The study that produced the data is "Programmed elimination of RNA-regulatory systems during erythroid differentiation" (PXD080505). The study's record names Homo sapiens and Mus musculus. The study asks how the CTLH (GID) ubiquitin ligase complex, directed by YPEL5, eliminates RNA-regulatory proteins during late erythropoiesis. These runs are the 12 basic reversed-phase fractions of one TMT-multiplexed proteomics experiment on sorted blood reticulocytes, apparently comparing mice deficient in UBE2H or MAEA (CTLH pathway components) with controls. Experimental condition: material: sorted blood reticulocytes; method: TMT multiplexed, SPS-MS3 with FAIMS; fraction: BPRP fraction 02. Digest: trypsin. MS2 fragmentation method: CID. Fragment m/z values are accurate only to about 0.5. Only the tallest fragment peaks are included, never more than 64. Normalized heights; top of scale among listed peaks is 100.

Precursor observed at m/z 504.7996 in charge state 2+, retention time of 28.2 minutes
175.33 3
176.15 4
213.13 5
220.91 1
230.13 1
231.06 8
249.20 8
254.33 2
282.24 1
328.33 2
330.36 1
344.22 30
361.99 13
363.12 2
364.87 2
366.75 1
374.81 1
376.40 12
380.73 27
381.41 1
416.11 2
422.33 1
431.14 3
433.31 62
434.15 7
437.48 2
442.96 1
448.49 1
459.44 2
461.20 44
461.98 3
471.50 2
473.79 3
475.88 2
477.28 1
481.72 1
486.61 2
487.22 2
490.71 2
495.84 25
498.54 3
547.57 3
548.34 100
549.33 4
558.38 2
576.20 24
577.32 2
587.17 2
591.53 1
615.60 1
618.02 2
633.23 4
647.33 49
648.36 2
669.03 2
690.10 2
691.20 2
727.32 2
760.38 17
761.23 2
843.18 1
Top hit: FTIVDGK[TMT6plex]
Certainty: 0.99
Competing matches: -
Modifications: a TMT 6/10/11-plex tag on K7
Elemental formula: C44[13C]4H78N9[15N]O13
Theoretical neutral mass: 1007.5854 Da
Precursor error: -0.8 ppm
Bonds covered: 6 of 6
Order not shown by the fragments: none
Interpreted peaks:
ion	m/z
y3	548.34
y2	433.31
y4	647.33
b4	461.20
b3-H2O	344.22
y5++	380.73
prec-H2O++	495.84
b5	576.20
y5	760.38
b3	361.99
y1	376.40
b2	249.20
b2-H2O	231.06
y2 isotope	434.15
b6	633.23
y3 isotope	549.33
y6++	431.14
b5 isotope	577.32
y4 isotope	648.36
y2-NH3	416.11
y5 isotope	761.23
b3 isotope	363.12